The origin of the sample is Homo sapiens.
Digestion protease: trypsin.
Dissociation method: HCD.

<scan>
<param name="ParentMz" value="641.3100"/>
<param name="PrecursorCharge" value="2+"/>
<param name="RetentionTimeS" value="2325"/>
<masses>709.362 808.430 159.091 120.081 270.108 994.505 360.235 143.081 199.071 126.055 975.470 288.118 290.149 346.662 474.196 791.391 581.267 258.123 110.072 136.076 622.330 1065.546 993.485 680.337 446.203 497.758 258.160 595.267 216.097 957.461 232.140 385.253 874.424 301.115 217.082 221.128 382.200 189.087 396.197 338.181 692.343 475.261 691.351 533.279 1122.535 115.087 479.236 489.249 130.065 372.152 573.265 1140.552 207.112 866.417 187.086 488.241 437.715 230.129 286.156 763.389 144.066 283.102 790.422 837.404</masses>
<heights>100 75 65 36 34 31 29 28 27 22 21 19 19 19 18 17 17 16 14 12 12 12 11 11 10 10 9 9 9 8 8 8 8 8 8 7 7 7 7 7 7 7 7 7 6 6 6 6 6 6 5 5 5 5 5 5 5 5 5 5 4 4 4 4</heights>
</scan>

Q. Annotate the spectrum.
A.
360.235 → y3 +GRK
475.261 → y4 +D
622.330 → y5 +F
709.362 → y6 +S
808.430 → y7 +V
994.505 → y8 +W
497.758 → y8++
1065.546 → y9 +A
533.279 → y9++
217.082 → b2 +N(+0.98)T
288.118 → b3 +A
474.196 → b4 +W
573.265 → b5 +V
691.351 → y6-H2O
790.422 → y7-H2O
489.249 → y8-NH3++
199.071 → b2-H2O
270.108 → b3-H2O
189.087 → a2
446.203 → a4
230.129 → internal AW-CO
258.123 → internal AW
258.160 → internal WV-CO
286.156 → internal WV
120.081 → imm(F)
159.091 → imm(W)

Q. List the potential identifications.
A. N(+0.98)TAWVSFDGRK 90%

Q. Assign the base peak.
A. mz=709.362; ion=y6; description=the last 6 residues (SFDGRK), charge 1+

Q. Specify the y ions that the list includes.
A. y3, y4, y5, y6, y7, y8 and y9.

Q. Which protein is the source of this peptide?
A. NAD kinase (NADK, O95544), residues 376 to 386.